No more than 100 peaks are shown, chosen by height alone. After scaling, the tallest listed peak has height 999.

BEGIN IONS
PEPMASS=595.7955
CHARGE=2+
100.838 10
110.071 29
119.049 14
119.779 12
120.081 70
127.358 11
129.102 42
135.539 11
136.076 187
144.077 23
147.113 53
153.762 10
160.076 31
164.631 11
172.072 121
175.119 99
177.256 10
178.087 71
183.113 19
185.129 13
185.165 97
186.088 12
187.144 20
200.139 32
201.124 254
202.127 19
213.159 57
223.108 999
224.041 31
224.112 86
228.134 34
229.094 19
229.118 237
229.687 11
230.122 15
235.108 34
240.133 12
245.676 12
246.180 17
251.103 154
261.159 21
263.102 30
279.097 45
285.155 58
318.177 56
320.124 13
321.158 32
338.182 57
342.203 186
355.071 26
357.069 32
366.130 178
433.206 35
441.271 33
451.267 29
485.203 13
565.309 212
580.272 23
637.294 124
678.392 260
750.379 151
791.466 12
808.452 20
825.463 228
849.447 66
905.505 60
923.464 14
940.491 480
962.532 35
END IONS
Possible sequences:
1. SYDFLNLYR | high
Chemical formula: C56H79N13O16 | Monoisotopic mass: 1189.5768 Da | Precursor mass error: -0.3 ppm | Source protein: Tyrosine--tRNA ligase 1 (tyrS1, P22326) | Protein positions: 175-183 | Protein's organism: Bacillus subtilis | Termini: one end was not made by the enzyme | Order taken from the database: S1-Y2
Annotated peaks:
  120.081 Imm-F
  136.076 Imm-Y
  175.119 y1
  200.139 int. LN-CO
  223.108 a2
  224.112 a2 iso1
  228.134 int. LN
  235.108 int. DF-CO
  251.103 b2
  261.159 int. FL
  263.102 int. DF
  279.097 int. YD
  321.158 y2-NH3
  338.182 y2
  366.130 b3
  451.267 y3
  565.309 y4
  678.392 y5
  825.463 y6
  923.464 y7-NH3
  940.491 y7

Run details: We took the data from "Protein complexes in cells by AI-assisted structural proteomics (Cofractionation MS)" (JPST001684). The material is from Bacillus subtilis subsp. subtilis str. 168. Sample conditions: strain: 168. Peptides were produced with trypsin as the protease. Mass spectrometer: Q Exactive.